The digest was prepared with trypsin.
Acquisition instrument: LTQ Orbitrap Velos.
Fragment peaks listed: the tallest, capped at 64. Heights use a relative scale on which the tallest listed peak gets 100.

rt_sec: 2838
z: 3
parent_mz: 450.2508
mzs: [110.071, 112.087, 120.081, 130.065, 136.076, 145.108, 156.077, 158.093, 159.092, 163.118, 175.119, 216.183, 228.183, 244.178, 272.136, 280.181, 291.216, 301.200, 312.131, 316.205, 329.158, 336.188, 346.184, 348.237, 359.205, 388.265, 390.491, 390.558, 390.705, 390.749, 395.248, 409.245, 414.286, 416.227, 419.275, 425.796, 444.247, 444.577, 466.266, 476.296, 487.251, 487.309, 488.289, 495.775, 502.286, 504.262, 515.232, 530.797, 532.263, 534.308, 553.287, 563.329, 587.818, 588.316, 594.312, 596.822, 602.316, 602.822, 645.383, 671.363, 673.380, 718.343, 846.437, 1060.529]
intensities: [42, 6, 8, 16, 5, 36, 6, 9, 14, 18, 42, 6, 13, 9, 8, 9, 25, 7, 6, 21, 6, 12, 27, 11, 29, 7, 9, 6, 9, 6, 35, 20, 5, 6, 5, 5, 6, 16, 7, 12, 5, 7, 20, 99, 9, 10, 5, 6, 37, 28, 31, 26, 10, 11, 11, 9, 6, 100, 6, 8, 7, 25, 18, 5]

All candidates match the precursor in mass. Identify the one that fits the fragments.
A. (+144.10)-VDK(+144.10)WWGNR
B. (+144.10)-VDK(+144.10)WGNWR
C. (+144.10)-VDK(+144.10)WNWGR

Answer: A

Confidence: 99%
Fragment matches: y6²⁺ 495.775 | y1 175.119 | y4 532.263 | cleaved tag 145.108 | y7²⁺ 553.287 | b2 359.205 | y3 346.184 | y5 718.343 | b3²⁺ 316.205 | b4²⁺ 409.245 | prec-NH3³⁺ 444.577 | imm(W) 159.092 | b7²⁺+i 588.316 | b7²⁺ 587.818 | y1-NH3 158.093 | b1 244.178 | b5²⁺ 502.286 | y2-NH3 272.136 | imm(R-NH3) 112.087 | prec-H2O³⁺ 444.247 | y3-NH3 329.158 | a1 216.183 | b6²⁺ 530.797 | y4-NH3 515.232